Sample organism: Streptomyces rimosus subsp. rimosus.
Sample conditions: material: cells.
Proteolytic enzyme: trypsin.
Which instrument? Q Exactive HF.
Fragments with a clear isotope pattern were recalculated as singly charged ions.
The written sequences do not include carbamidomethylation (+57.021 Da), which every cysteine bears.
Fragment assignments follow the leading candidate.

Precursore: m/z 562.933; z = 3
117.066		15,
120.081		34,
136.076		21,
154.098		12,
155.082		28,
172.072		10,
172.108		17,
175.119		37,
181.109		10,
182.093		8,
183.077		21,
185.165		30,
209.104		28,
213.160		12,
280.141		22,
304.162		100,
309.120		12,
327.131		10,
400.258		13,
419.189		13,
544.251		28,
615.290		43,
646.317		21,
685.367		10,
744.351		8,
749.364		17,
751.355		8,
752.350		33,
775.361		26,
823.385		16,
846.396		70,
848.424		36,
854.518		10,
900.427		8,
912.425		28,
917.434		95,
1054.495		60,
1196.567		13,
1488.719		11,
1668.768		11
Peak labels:
175.119: y1+
304.162: y2+
419.189: y3+
646.317: y5+
775.361: y6+
846.396: y7+
917.434: y8+
1054.495: y9+
1196.567: y11+
744.351: y14++
182.093: b2-H2O+
183.077: b2-NH3+
327.131: b4-NH3+
544.251: b6-H2O+
615.290: b7-H2O+
752.350: b8-H2O+
823.385: b9-H2O+
172.108: a2+
181.109: int. AH-CO
209.104: int. AH
280.141: int. AAH
120.081: F immonium
Peptide: QAGSFAAHAAENLDER (confidence 0.99)
PTMs: none
Molecular formula: C70H107N23O26
Backbone bonds with an ion: 10 of 15
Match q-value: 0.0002
Neutral mass: 1685.777 Da
Residues the ladder does not order: Q1-A2, G3-F5, N12-L13